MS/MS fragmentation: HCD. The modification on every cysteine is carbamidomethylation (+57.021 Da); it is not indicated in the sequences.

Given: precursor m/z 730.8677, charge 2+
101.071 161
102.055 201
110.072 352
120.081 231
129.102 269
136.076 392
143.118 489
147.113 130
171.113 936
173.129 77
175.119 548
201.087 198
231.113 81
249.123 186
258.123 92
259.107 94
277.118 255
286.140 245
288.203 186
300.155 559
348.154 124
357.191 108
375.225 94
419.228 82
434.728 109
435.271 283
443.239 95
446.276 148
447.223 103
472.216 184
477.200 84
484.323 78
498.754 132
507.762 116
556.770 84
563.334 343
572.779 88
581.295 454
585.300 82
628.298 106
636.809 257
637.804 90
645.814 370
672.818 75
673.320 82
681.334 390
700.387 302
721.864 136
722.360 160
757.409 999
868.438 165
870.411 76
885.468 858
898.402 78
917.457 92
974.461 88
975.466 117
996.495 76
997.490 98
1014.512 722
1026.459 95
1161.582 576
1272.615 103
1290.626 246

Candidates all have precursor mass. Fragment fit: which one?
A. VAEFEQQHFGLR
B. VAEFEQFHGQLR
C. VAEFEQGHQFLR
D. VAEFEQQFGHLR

Option C. Matched b and y ions by option: 15 for A, 15 for B, 20 for C and 15 for D.

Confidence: secure, 99%
Fragment annotation:
  101.071 Imm-Q
  102.055 Imm-E
  110.072 Imm-H
  120.081 Imm-F
  143.118 a2
  171.113 b2
  175.119 y1
  201.087 int AE
  249.123 int EF-CO
  259.107 int EF-H2O
  277.118 int EF
  288.203 y2
  300.155 b3
  348.154 int AEF
  419.228 a4
  434.728 y7-NH3^2
  435.271 y3
  443.239 y7^2
  447.223 b4
  477.200 int AEFE
  498.754 y8-H2O^2
  507.762 y8^2
  563.334 y4
  572.779 y9-NH3^2
  581.295 y9^2
  636.809 y10-H2O^2
  645.814 y10^2
  672.818 y11-NH3^2
  673.320 y11-NH3^2 13C
  681.334 y11^2
  700.387 y5
  721.864 parent-H2O^2
  722.360 parent-NH3^2
  757.409 y6
  868.438 y7-NH3
  870.411 a8
  885.468 y7
  898.402 b8
  996.495 y8-H2O
  997.490 y8-NH3
  1014.512 y8
  1026.459 b9
  1161.582 y9
  1272.615 y10-H2O
  1290.626 y10